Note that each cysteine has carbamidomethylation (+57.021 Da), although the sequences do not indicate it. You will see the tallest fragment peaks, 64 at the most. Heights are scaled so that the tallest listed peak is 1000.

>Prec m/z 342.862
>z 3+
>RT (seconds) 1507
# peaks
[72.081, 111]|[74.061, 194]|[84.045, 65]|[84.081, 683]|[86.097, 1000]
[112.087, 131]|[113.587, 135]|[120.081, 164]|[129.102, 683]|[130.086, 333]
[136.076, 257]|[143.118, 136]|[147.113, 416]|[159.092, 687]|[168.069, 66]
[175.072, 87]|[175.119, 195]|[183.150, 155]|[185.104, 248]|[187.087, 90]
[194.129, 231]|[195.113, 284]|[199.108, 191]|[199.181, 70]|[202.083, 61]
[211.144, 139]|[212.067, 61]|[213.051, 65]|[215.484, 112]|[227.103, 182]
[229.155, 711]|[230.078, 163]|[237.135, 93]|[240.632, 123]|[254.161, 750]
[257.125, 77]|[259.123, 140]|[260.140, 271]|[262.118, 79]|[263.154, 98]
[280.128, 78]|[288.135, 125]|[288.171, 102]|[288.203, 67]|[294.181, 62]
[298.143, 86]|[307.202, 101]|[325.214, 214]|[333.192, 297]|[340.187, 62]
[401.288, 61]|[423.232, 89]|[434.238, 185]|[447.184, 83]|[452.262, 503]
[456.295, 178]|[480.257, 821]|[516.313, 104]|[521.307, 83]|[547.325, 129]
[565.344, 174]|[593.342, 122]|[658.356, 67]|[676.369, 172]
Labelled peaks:
147.113: y1 +K
74.061: y1++
333.192: y2 +W
434.238: y3 +T
547.325: y4 +L
676.369: y5 +E
254.161: b2 +PR
480.257: b4 +PE
240.632: b4++
593.342: b5 +L
129.102: y1-H2O
130.086: y1-NH3
658.356: y5-H2O
237.135: b2-NH3
288.171: b5-H2O++
452.262: a4
565.344: a5
199.108: internal PE-CO
227.103: internal PE
260.140: internal TW-CO
288.135: internal TW
340.187: internal PEL
84.045: imm(E-H2O)
84.081: imm(K-NH3)
86.097: imm(L/I)
112.087: imm(R-NH3)
159.092: imm(W)
Ranked matches:
1) PRPELTWK (99%)
Chemical formula: C48H75N13O12
Calculated mass: 1025.5658 Da
Matched intensity: 62%
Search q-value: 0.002
Protein's organism: Mus musculus
Residues the ladder does not order: P1-R2

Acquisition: The sample material stems from Mus musculus. Proteolysis: trypsin. MS/MS acquired on Q Exactive HF.